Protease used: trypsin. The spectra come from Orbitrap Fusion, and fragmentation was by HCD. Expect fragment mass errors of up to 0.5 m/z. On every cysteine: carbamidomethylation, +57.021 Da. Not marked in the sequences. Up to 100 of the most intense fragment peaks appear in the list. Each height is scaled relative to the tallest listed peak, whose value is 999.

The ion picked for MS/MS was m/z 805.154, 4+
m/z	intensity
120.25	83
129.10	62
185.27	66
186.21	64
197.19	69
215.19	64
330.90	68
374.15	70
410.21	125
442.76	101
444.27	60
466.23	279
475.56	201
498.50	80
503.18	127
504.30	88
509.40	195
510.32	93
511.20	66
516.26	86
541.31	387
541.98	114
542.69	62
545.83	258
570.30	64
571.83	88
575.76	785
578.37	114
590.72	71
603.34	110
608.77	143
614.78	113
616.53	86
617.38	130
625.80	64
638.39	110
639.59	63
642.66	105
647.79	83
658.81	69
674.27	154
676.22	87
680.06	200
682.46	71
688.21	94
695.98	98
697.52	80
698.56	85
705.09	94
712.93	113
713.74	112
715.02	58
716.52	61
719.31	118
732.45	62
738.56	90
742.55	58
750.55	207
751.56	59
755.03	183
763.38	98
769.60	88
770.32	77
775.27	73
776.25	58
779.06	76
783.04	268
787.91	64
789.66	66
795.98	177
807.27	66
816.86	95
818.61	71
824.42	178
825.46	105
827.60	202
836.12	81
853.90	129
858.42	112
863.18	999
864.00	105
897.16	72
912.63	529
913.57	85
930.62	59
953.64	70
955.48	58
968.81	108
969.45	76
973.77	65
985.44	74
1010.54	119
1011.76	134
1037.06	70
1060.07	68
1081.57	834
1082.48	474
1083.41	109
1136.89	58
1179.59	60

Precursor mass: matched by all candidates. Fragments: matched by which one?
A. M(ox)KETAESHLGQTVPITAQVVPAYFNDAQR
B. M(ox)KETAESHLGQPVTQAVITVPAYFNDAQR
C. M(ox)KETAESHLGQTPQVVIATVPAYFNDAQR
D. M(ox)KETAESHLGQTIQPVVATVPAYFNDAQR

B - M(ox)KETAESHLGQPVTQAVITVPAYFNDAQR. Counting the matched b and y ions gives 16 for A, 25 for B, 17 for C and 16 for D.

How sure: firm
Peak annotations:
120.25 Imm-F
374.15 y3
509.40 b14+++
541.31 y9++
575.76 b16+++
603.34 y5
614.78 b11++
688.21 b6-H2O
712.93 b13++
750.55 y6
751.56 y6 13C
763.38 b14++
775.27 b7-H2O
783.04 y14++
827.60 b15++
863.18 b16++
912.63 b17++
1010.54 b19-H2O++
1081.57 y9
1082.48 y9 13C